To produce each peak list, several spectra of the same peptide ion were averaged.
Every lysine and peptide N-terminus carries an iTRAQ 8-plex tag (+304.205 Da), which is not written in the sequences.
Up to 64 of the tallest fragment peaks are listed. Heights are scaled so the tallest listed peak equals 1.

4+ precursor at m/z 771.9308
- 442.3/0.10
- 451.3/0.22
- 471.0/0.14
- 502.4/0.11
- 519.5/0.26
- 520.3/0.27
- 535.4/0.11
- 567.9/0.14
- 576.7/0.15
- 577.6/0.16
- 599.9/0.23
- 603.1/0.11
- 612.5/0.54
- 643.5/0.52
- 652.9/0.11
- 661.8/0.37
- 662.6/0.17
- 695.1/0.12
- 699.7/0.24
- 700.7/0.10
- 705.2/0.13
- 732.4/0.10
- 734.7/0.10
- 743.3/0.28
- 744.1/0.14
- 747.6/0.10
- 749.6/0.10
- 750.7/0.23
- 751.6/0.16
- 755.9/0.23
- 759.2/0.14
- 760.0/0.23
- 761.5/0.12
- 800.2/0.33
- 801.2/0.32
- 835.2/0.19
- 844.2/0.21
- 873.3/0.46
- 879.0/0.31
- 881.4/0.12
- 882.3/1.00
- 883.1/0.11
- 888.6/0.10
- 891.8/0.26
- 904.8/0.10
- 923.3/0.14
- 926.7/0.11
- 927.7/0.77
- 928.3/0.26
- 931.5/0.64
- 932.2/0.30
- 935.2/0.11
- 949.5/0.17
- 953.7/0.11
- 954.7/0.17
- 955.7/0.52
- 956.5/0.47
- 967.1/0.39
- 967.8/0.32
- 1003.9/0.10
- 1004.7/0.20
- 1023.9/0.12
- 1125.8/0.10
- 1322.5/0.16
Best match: TISTQGM(+15.99)LAVYNSLSEEGKK - 0.99
PTMs: oxidation on M7 | Monoisotopic mass: 3083.6941 Da | Backbone bonds with an ion: 13 of 19 | Source protein: Ketol-acid reductoisomerase, chloroplastic (At3g58610, Q05758) | Taxon: Arabidopsis thaliana | Order not shown by the fragments: T1-I2, S3-Q5, G6-M7, Y11-N12, G18-K19
Assigned peaks: y1+ at 451.3 | y3++ at 471.0 | b2+ at 519.5 | y4++ at 535.4 | y5++ at 599.9 | y6++ at 643.5 | b10++ at 661.8 | b12++ at 800.2 | b13++ at 844.2 | y10++ at 882.3 | y11++ at 931.5 | b15-H2O++ at 935.2 | y12++ at 967.1 | y13++ at 1023.9 | y15++ at 1125.8

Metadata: The biological material was derived from Arabidopsis thaliana. Fragmentation = CID. Expect fragment mass errors of up to 0.5 m/z.